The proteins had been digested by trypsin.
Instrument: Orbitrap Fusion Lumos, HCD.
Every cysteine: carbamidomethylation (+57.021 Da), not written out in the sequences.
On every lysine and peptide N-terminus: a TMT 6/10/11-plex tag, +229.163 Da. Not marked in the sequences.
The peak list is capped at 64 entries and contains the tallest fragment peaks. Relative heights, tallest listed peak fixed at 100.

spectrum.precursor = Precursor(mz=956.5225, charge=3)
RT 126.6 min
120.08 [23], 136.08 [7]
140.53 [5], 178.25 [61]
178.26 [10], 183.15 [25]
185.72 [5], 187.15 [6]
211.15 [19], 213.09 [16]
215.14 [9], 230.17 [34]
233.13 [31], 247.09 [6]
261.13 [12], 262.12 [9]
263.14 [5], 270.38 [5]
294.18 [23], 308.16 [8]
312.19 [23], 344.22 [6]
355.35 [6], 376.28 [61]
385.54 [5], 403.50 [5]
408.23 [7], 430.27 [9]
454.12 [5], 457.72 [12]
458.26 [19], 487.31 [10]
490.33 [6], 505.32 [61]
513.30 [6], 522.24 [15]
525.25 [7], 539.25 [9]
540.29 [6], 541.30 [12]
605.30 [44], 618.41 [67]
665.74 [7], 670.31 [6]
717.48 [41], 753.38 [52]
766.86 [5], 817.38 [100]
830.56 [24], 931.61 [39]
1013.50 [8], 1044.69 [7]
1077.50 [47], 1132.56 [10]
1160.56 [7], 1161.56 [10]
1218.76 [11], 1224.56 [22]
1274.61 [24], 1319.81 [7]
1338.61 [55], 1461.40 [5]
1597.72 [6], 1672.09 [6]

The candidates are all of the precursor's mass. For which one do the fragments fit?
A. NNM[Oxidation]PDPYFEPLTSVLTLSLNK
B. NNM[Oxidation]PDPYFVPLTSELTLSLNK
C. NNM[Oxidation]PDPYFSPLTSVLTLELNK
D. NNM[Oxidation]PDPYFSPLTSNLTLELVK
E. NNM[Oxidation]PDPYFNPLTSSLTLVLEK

Final answer: E, NNM[Oxidation]PDPYFNPLTSSLTLVLEK. Count the b and y ions that match: 8 for A, 8 for B, 8 for C, 11 for D and 16 for E.

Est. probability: 99%
Peak assignments: y1 = 376.28; y2 = 505.32; y3 = 618.41; y4 = 717.48; y5 = 830.56; y6 = 931.61; y7 = 1044.69; y9 = 1218.76; y10 = 1319.81; b1 = 344.22; b2 = 458.26; b3 = 605.30; b5 = 817.38; b7 = 1077.50; b8 = 1224.56; b9 = 1338.61; y2-H2O = 487.31; b3-CH4SO = 541.30; b5-CH4SO = 753.38; b7-CH4SO = 1013.50; b8-CH4SO = 1160.56; b9-CH4SO = 1274.61; a2 = 430.27; internal-PL-CO = 183.15; internal-LT-CO = 187.15; internal-PL = 211.15; internal-PD = 213.09; internal-LT = 215.14; internal-PY-CO = 233.13; internal-PY = 261.13; internal-FN = 262.12; internal-PLT-H2O = 294.18; internal-PLT = 312.19; internal-PYFN = 522.24; imm F = 120.08; imm Y = 136.08; intact tag = 230.17; b8-CH4SO M+1 = 1161.56